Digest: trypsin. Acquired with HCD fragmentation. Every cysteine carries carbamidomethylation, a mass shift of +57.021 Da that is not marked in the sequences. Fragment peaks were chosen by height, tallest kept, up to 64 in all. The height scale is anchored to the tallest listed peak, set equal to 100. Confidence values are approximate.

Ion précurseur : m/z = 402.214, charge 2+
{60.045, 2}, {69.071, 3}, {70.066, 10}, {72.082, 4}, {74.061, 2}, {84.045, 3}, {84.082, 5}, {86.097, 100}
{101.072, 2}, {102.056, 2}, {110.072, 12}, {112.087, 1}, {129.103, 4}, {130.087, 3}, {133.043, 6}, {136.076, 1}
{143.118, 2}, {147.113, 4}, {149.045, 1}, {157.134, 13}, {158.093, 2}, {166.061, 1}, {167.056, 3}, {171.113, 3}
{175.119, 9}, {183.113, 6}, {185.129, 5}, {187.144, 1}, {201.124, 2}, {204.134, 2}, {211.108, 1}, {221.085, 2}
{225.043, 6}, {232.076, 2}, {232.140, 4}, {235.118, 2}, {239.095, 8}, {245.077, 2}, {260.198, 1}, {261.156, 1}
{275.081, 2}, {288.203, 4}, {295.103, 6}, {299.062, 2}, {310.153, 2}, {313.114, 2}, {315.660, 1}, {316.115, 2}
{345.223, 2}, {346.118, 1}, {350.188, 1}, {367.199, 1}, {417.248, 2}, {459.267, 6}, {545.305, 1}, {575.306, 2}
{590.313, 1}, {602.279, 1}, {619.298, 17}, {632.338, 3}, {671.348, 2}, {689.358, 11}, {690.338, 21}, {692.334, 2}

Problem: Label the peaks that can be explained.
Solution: y1 = 175.119 | y2 = 232.140 | y3 = 345.223 | y4 = 459.267 | y5 = 619.298 | y5 2+ = 310.153 | y6 = 690.338 | b2 = 185.129 | y1-NH3 = 158.093 | a2 = 157.134 | IG-CO internal = 143.118 | IG internal = 171.113 | AC internal = 232.076 | CN internal = 275.081 | ACN internal = 346.118 | immonium L/I = 86.097 | immonium R-NH3 = 112.087 | immonium C(cam) = 133.043

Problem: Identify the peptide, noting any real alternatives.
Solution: IACNIGR 99%

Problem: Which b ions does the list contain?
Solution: b2.